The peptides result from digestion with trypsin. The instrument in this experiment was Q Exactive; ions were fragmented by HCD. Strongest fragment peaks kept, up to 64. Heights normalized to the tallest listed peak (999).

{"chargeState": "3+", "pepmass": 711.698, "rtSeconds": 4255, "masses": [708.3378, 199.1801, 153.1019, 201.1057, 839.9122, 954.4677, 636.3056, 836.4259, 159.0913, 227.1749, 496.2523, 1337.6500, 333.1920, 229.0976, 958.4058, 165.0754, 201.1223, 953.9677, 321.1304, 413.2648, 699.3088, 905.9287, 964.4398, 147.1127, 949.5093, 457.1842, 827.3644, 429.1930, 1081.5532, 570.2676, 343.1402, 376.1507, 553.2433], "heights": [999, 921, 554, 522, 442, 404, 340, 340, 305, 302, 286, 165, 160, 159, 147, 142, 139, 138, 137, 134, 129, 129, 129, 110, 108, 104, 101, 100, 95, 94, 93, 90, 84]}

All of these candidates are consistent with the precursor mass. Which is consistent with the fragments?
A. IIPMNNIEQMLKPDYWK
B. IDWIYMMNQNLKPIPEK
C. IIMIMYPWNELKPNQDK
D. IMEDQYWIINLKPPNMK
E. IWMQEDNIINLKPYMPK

The peptide is IIPMNNIEQMLKPDYWK (A).

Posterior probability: 99%
What each peak is:
y1 147.1127
imm W 159.0913
a2 199.1801
int PM-CO 201.1057
b2 227.1749
int PM 229.0976
y2 333.1920
int PMN 343.1402
int PDY 376.1507
int PMNN 457.1842
y3 496.2523
int PMNNI 570.2676
y15 3+ 636.3056
int PMNNIE 699.3088
y5 708.3378
y6 836.4259
y13 2+ 839.9122
y7 949.5093
y15 2+ 953.9677
y10 1337.6500